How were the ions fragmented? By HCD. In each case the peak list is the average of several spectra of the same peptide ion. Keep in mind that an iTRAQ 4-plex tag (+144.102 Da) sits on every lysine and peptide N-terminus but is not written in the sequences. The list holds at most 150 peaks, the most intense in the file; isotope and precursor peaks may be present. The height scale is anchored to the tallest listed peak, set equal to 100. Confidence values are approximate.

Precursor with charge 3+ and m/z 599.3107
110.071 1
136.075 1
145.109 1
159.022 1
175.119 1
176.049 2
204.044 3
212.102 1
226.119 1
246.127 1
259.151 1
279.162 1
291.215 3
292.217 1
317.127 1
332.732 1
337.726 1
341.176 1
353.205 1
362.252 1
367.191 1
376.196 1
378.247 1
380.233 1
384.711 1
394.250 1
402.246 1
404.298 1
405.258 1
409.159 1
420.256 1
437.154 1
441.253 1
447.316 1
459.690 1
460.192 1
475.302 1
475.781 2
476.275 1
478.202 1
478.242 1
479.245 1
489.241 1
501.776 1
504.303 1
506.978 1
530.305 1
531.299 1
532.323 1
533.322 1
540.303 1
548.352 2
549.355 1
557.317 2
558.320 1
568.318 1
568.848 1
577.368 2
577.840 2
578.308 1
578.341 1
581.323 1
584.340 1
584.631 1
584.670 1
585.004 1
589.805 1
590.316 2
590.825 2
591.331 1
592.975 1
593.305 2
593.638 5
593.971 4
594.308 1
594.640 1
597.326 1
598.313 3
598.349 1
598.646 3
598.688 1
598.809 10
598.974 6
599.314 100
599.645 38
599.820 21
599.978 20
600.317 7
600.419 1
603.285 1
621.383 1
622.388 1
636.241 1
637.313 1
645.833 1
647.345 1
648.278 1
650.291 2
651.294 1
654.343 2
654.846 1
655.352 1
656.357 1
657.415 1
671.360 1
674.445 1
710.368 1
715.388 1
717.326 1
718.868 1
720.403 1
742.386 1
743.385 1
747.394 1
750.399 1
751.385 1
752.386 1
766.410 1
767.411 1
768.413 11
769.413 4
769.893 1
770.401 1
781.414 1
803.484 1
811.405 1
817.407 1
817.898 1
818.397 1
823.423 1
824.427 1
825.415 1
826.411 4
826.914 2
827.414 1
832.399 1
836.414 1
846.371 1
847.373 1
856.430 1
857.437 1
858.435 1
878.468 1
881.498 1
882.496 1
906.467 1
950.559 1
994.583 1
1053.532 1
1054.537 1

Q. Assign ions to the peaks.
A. {"599.31": "prec+++", "599.65": "prec+++ M+1", "599.98": "prec+++ M+2", "600.32": "prec+++ M+3", "593.64": "prec-NH3+++", "593.97": "prec-NH3+++ M+1", "593.31": "prec-H2O+++", "475.78": "y6++", "654.34": "y9++", "594.31": "prec-NH3+++ M+2", "402.25": "y5++", "145.11": "whole tag", "846.37": "b6", "603.29": "b4", "674.45": "y4", "337.73": "y4++", "531.30": "y7-H2O++", "717.33": "b5", "476.28": "y6++ M+1", "654.85": "y9++ M+1", "655.35": "y9++ M+2", "645.83": "y9-NH3++", "489.24": "b3", "175.12": "y1", "447.32": "y2", "950.56": "y6", "597.33": "y8++", "847.37": "b6 M+1", "803.48": "y5", "718.87": "y10++", "540.30": "y7++", "259.15": "b1", "657.42": "y4-NH3", "811.41": "b11++", "594.64": "prec-NH3+++ M+3"}

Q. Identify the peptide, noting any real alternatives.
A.
#1 NTENNEFENIKR | 99%

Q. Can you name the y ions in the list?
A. y1, y2, y4, y5, y6, y7, y8, y9 and y10.